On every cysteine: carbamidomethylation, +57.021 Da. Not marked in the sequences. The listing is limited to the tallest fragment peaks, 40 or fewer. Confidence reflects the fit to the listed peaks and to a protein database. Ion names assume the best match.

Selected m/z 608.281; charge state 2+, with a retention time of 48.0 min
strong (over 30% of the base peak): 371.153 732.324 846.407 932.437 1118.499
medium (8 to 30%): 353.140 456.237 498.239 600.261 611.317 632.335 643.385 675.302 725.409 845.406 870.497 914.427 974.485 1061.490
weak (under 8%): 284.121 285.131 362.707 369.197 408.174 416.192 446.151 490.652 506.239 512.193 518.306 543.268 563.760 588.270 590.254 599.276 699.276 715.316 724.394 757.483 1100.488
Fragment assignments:
y4: 588.270
y5 +S: 675.302
y6 +G: 732.324
y7 +L: 845.406
y8 +S: 932.437
y10 +GE: 1118.499
b3 +PGE: 284.121
b4 +S: 371.153
y8-H2O: 914.427
y10-H2O: 1100.488
b4-H2O: 353.140
precursor-H2O 2+: 599.276
Call: PGESLGSYSYR - 99%
PTMs: none
Intensity explained: 54%
Bonds covered: 6 of 10
Precursor neutral mass: 1214.547 Da
Termini: one end was not made by the enzyme

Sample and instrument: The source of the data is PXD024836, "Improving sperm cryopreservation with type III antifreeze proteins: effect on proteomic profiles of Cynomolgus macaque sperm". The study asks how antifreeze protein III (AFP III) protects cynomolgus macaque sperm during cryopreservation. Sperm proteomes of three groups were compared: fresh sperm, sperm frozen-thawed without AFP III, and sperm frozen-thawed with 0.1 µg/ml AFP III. Sample details: organism: Macaca fascicularis; material: sperm. Protease for the digest: trypsin. The mass spectrometer used for acquisition was timsTOF Pro.